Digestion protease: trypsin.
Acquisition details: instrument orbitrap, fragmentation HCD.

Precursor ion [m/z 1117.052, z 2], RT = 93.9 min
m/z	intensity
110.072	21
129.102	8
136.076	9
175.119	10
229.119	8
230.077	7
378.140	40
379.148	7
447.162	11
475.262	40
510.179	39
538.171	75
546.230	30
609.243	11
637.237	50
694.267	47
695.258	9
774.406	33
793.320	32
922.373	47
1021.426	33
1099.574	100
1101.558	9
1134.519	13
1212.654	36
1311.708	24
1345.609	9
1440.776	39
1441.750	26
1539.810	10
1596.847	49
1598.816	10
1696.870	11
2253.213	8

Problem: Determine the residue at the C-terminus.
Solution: R, that is, arginine.

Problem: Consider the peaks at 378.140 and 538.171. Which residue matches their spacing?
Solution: A gap of 160.031 fits cysteine (C) with carbamidomethylation, residue mass 160.031.

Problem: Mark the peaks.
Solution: y1 +R (175.119) | y4 +TQA (475.262) | y7 +LAD (774.406) | y10 +PLD (1099.574) | y11 +L (1212.654) | y12 +V (1311.708) | y13 +E (1440.776) | y14 +V (1539.810) | y15 +G (1596.847) | b3 +[-17.0265]-QEH (378.140) | b4 +C[+57.0215] (538.171) | b5 +V (637.237) | b6 +G (694.267) | b7 +V (793.320) | b8 +E (922.373) | b9 +V (1021.426) | b10 +L (1134.519) | a4 (510.179) | a5 (609.243) | VE internal (229.119) | immonium H (110.072)

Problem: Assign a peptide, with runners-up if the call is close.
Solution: [-17.0265]-QEHC[+57.0215]VGVEVLPLDLADTQAR
Conf.: 0.99

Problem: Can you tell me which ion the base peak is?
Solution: For m/z 1099.574, the assignment is y10: the last 10 residues (PLDLADTQAR), charge 1+.

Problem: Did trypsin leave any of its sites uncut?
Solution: None were missed.

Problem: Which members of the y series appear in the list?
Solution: y1, y4, y7, y10, y11, y12, y13, y14 and y15.

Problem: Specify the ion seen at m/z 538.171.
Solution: The peak at m/z 538.171 belongs to b4, i.e. the first 4 residues (QEHC), charge 1+.